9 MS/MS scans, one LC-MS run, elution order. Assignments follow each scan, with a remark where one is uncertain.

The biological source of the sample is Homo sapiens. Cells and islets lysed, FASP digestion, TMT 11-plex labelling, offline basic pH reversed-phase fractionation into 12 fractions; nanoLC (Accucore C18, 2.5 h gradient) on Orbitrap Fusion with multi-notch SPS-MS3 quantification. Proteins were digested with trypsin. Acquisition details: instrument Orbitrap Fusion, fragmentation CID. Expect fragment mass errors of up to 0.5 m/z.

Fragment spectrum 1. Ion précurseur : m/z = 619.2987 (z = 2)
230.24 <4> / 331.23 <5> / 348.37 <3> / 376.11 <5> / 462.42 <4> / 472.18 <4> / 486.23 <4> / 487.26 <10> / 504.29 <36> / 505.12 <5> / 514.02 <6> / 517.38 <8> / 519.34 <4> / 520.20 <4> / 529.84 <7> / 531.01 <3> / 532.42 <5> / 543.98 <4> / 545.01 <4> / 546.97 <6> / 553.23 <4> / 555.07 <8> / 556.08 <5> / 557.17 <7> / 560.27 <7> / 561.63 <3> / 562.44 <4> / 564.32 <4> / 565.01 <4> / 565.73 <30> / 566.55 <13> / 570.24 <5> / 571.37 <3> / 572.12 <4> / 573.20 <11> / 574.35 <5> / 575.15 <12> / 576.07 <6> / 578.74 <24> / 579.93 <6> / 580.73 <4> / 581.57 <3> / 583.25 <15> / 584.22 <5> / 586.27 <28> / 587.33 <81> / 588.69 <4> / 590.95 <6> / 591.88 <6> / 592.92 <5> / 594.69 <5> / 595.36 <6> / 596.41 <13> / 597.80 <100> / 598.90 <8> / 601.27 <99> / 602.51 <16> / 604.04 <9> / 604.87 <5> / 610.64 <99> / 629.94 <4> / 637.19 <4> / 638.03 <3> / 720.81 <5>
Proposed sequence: not identified
Observed mass: 1236.583 Da

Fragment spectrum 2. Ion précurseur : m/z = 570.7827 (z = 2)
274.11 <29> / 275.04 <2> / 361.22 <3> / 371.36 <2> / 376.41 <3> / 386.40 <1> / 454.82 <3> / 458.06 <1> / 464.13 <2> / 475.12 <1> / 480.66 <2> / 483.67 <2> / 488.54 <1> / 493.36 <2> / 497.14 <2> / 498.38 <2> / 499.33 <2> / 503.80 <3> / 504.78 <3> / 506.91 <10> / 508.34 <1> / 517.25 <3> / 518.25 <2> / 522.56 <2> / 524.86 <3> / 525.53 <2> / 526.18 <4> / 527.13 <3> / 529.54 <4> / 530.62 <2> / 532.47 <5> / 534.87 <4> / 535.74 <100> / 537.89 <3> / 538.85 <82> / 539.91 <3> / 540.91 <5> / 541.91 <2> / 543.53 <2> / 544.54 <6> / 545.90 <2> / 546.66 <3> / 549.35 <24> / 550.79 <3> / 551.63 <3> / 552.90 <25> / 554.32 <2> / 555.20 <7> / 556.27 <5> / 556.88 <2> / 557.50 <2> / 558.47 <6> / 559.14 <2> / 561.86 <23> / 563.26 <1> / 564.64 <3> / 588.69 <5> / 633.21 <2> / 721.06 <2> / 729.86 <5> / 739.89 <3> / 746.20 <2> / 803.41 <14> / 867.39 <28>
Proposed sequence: not identified
Observed mass: 1139.551 Da

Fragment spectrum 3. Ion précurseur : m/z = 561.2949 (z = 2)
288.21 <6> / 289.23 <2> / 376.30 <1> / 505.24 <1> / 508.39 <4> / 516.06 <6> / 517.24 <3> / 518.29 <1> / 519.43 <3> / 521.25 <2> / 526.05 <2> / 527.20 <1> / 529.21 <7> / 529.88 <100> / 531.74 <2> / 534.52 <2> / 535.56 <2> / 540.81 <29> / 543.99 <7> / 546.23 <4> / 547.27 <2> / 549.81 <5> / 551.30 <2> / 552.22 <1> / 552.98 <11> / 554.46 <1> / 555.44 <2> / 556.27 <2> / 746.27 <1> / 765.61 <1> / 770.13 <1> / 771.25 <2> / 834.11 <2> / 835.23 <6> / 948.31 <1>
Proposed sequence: none found
Observed mass: 1120.575 Da

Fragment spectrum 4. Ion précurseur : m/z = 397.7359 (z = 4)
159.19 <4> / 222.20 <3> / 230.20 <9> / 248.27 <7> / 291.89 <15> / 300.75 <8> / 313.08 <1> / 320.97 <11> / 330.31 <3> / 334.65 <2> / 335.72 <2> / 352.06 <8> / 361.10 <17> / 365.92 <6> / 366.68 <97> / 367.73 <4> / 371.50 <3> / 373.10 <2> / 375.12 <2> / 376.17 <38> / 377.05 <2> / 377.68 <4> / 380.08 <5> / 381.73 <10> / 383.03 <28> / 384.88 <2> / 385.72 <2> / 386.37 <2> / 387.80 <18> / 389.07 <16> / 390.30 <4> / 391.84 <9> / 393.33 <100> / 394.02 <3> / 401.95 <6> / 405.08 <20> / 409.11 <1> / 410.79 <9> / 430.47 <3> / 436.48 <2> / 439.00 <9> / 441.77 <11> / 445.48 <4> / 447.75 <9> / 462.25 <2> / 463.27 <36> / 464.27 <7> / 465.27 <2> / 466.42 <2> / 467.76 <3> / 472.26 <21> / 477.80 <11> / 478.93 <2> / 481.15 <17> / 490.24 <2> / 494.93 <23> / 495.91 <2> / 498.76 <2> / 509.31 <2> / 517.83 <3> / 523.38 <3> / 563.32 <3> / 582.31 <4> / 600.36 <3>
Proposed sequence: no peptide assigned
Observed mass: 1586.914 Da

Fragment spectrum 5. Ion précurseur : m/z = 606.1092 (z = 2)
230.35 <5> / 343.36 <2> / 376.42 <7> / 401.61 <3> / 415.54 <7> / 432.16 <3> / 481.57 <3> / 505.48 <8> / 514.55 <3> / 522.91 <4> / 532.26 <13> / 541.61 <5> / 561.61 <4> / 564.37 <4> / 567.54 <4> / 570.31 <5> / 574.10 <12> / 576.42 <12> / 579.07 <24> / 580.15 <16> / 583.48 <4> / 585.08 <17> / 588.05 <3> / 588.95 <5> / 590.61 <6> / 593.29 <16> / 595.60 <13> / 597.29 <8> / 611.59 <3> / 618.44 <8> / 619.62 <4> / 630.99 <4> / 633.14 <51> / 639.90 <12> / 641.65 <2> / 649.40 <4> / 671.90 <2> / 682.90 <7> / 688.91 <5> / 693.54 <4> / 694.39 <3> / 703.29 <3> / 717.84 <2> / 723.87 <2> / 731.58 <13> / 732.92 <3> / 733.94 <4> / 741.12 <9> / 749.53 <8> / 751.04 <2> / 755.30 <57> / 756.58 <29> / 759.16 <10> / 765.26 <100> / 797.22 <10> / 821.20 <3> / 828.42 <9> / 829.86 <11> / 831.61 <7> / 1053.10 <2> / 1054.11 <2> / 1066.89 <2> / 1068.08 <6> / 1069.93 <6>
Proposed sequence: no peptide assigned
Observed mass: 1210.204 Da

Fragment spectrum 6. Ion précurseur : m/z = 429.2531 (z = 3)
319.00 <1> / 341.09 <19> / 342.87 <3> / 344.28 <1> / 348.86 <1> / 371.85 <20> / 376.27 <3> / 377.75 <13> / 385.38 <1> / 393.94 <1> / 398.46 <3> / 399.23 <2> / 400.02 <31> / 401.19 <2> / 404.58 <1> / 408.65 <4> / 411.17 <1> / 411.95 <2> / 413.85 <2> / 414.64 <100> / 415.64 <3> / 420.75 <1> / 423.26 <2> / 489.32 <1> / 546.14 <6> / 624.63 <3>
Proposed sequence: none found
Observed mass: 1284.737 Da

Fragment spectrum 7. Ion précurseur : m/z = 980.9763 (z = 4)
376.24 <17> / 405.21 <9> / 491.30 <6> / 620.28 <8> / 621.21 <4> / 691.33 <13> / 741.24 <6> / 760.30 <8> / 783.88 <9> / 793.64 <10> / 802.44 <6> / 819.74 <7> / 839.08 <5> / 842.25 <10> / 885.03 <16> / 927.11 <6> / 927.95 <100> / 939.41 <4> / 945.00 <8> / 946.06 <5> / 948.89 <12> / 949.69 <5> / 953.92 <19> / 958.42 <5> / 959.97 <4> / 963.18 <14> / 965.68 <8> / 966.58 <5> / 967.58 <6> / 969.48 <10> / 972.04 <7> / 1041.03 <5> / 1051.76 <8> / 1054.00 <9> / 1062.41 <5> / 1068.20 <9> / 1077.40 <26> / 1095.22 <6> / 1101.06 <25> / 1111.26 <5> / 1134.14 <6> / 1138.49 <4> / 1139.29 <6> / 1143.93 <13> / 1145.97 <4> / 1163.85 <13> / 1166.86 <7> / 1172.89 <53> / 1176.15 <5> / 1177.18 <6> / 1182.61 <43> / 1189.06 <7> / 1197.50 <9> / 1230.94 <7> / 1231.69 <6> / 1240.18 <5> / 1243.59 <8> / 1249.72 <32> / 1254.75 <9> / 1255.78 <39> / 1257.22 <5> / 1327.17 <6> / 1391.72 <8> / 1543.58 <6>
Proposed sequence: none found
Observed mass: 3919.876 Da

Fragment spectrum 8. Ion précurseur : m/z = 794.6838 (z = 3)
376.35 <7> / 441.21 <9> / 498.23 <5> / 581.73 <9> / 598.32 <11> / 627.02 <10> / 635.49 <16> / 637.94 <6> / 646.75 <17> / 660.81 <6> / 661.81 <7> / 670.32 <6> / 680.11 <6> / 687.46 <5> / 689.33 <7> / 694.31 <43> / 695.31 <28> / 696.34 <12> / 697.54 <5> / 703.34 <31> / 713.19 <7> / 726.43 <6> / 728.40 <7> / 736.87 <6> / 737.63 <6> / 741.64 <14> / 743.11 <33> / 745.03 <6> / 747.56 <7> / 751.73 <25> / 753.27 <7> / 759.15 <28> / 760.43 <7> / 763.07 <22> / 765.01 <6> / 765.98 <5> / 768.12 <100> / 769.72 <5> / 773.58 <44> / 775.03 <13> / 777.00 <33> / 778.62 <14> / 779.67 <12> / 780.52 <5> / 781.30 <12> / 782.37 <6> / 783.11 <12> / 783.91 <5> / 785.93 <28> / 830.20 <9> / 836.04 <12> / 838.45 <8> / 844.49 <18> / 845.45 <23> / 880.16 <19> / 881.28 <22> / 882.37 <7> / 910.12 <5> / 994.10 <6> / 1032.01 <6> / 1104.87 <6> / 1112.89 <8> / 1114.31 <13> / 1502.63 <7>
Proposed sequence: unidentified
Observed mass: 2381.030 Da

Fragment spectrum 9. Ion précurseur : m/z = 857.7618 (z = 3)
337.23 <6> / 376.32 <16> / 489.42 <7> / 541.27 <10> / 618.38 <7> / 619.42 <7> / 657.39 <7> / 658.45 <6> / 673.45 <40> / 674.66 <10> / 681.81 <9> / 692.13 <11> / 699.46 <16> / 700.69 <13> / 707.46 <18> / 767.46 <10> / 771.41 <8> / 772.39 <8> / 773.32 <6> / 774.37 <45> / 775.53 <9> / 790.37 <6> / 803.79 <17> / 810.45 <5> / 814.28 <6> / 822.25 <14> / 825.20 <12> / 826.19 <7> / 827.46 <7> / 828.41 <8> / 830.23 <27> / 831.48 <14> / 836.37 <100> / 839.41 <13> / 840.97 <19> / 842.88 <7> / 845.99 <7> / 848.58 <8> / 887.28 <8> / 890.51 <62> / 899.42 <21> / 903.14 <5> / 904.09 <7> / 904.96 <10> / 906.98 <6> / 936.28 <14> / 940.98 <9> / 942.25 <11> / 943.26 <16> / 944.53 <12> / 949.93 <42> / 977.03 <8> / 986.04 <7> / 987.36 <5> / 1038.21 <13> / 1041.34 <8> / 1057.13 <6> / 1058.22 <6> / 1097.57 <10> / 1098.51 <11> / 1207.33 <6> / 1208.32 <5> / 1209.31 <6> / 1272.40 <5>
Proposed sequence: no peptide assigned
Observed mass: 2570.264 Da